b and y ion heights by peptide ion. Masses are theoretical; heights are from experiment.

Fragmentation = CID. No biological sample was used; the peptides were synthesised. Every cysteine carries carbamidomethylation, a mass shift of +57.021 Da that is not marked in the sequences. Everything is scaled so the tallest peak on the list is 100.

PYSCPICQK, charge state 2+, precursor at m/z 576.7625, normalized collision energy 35
892.402 <100> "y7" / 645.339 <47> "y5" / 805.370 <18> "y6" / 261.123 <18> "b2" / 508.186 <13> "b4" / 435.202 <12> "y3" / 1055.465 <12> "y8" / 348.155 <9> "b3" /
718.323 <6> "b6" / 528.236 <6> "y8(2+)" / 1006.412 <4> "b8" / 548.286 <2> "y4" / 878.354 <2> "b7" / 275.171 <2> "y2" / 403.188 <1> "y6(2+)" / 605.239 <1> "b5" /
446.704 <1> "y7(2+)" / 323.173 <1> "y5(2+)"

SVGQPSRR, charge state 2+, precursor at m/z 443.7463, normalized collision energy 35
515.305 <100> "y4" / 350.696 <88> "y6(2+)" / 187.108 <67> "b2" / 712.374 <66> "b7" / 175.119 <56> "y1" / 258.156 <32> "y4(2+)" / 700.385 <24> "y6" / 400.230 <21> "y7(2+)" /
372.188 <18> "b4" / 643.363 <17> "y5" / 244.129 <11> "b3" / 322.185 <8> "y5(2+)" / 331.220 <7> "y2" / 418.252 <6> "y3" / 556.273 <3> "b6" / 469.241 <3> "b5" /
799.453 <1> "y7"

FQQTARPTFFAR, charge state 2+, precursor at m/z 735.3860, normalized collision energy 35
1295.653 <100> "b11" / 369.700 <57> "y6(2+)" / 738.393 <46> "y6" / 276.134 <30> "b2" / 1224.616 <28> "b10" / 540.293 <26> "y4" / 1077.548 <19> "b9" / 648.330 <18> "b11(2+)" /
612.812 <18> "b10(2+)" / 641.341 <16> "y5" / 539.277 <16> "b9(2+)" / 576.278 <15> "b5" / 661.852 <15> "y11(2+)" / 597.823 <15> "y10(2+)" / 393.224 <15> "y3" / 930.479 <14> "b8" /
533.793 <13> "y9(2+)" / 483.269 <13> "y8(2+)" / 404.193 <12> "b3" / 505.241 <9> "b4" / 965.532 <7> "y8" / 829.432 <7> "b7" / 894.494 <7> "y7" / 1066.579 <6> "y9" /
1194.638 <5> "y10" / 246.156 <5> "y2" / 1322.696 <2> "y11" / 415.219 <2> "b7(2+)" / 732.379 <1> "b6"